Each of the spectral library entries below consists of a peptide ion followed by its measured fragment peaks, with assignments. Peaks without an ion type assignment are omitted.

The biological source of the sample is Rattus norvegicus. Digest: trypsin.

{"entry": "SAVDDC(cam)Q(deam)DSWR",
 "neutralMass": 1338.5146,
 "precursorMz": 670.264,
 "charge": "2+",
 "m_z": [131.082,159.076,448.231,1082.384,852.327,175.119,563.258,967.353],
 "h": [100,72,61,55,50,43,28,23],
 "assignment": ["a2","b2","y3","y8","y6","y1","y4","y7"]}
Probability: 99%